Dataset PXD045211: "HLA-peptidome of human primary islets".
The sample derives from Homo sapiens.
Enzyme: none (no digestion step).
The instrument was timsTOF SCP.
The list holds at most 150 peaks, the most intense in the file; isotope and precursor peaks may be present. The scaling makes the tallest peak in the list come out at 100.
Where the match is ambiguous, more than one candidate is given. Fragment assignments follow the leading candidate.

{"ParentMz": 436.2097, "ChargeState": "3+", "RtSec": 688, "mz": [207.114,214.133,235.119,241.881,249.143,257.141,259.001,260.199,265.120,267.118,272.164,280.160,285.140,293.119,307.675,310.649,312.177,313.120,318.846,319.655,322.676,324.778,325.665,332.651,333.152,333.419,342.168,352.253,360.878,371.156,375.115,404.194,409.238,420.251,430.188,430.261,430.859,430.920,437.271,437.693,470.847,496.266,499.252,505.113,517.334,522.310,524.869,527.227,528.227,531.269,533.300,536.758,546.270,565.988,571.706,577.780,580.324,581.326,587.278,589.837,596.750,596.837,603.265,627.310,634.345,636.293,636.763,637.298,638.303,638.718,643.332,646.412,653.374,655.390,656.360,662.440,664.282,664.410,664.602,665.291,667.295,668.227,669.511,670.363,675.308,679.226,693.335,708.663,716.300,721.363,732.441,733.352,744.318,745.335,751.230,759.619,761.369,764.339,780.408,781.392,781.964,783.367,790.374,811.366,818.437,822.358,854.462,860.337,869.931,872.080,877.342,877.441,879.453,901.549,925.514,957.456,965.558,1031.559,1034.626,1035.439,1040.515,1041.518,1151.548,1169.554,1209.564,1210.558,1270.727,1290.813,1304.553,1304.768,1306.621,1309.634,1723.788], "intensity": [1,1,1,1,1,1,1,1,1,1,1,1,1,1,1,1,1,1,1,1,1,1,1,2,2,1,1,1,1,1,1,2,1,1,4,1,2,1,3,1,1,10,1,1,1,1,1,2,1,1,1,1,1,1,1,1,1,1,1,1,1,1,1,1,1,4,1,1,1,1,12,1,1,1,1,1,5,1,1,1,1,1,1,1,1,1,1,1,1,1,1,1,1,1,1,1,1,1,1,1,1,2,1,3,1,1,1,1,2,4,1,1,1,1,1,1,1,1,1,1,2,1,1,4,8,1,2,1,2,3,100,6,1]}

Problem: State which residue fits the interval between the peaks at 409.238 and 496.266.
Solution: Measured gap 87.028 versus residue mass 87.032: a match to serine (S).

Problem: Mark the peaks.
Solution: y(2) +RP = 272.164 | y(3) +H = 409.238 | y(4) +S = 496.266 | y(5) +F = 643.332 | y(6) +H = 780.408 | y(7) +P = 877.441 | y(8) +Y = 1040.515 | y(9) +E = 1169.554 | b(2) +HE = 267.118 | b(3) +Y = 430.188 | b(4) +P = 527.227 | b(5) +H = 664.282 | b(5)^2 = 332.651 | b(6) +F = 811.366 | b(8) +SH = 1035.439 | y(9)-H2O = 1151.548 | b(9)-H2O^2 = 587.278 | a(5) = 636.293 | a(6) = 783.367 | parent = 1306.621 | b(4) iso1 = 528.227 | a(5) iso1 = 637.298 | a(5) iso2 = 638.303 | b(5) iso1 = 665.291 | y(8) iso1 = 1041.518

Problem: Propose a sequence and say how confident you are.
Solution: HEYPHFSHRP (confidence 0.99)

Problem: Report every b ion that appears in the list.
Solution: b2, b3, b4, b5, b6 and b8.